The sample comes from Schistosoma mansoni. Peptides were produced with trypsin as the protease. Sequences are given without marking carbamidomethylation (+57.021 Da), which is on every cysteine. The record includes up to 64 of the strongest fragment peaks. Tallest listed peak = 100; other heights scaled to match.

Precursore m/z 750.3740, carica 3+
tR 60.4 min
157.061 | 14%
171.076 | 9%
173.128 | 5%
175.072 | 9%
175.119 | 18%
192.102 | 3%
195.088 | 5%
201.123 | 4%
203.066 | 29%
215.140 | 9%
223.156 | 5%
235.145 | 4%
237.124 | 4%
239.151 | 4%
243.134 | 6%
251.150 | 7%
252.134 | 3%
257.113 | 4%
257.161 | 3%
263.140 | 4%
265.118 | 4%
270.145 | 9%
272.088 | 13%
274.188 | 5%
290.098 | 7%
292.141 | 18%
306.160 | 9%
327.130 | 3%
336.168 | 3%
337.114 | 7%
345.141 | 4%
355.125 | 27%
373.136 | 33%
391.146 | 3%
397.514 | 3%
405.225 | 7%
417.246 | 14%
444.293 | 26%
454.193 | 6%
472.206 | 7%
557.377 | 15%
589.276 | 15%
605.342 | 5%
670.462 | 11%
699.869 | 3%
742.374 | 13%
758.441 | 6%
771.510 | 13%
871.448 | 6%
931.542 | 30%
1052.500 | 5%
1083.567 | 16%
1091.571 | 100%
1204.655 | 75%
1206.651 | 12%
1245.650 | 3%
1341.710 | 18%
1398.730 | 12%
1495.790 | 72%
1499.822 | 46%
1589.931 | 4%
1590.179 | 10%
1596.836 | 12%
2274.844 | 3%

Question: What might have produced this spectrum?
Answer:
- SDSTVYTPGHLCCTLIGIVR (firm)

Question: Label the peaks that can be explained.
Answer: {"173.128": "TV-CO internal", "175.072": "a2", "175.119": "y1", "195.088": "GH internal", "201.123": "TV internal", "203.066": "b2", "215.140": "TL internal", "223.156": "HL-CO internal", "235.145": "VY-CO internal", "237.124": "YT-CO internal", "251.150": "HL internal", "257.161": "y2-NH3", "263.140": "VY internal", "265.118": "YT internal", "272.088": "b3-H2O", "274.188": "y2", "290.098": "b3", "292.141": "PGH internal", "373.136": "b4-H2O", "391.146": "b4", "405.225": "PGHL internal", "444.293": "y4", "472.206": "b5-H2O", "557.377": "y5", "670.462": "y6", "699.869": "y12(2+)", "771.510": "y7", "871.448": "y15-H2O(2+)", "931.542": "y8", "1091.571": "y9", "1204.655": "y10", "1341.710": "y11", "1398.730": "y12", "1495.790": "y13", "1596.836": "y14"}
Probable co-eluting peptide: VRELEDLLDLER/2 at m/z 750.41, with y3 417.246, b6 742.374, y6 758.441, b9 1083.567